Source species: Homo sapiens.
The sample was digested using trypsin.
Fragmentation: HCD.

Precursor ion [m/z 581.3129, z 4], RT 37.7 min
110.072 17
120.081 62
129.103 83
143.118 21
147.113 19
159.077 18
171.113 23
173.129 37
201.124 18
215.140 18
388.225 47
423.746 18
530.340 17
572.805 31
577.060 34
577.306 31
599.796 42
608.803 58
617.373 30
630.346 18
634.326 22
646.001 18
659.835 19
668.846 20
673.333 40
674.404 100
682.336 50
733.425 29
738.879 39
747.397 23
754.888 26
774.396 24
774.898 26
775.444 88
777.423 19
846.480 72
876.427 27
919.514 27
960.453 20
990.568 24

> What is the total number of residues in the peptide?
21 amino acid residues.

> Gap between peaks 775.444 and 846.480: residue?
Gap: 71.036 | Match: alanine (A) | Residue mass: 71.037

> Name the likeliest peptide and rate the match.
{"KATSEIFHSQSFLATGSNLRK": "very strong"}

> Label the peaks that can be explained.
110.072 (H immonium), 120.081 (F immonium), 129.103 (y1-H2O), 147.113 (y1), 159.077 (TG internal), 423.746 (y8++), 530.340 (y4), 577.060 (precursor-NH3++++), 577.306 (precursor-NH3++++ M+1), 599.796 (b11-H2O++), 608.803 (b11++), 617.373 (y5), 630.346 (b6), 673.333 (b12-H2O++), 682.336 (b12++), 738.879 (b13++), 774.396 (b14++), 774.898 (b14++ M+1), 775.444 (y7), 777.423 (b7), 846.480 (y8)

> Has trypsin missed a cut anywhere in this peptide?
2, located after K1 and R20.

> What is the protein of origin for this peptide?
Septin-10 (SEPTIN10, Q9P0V9), residues 424 to 444.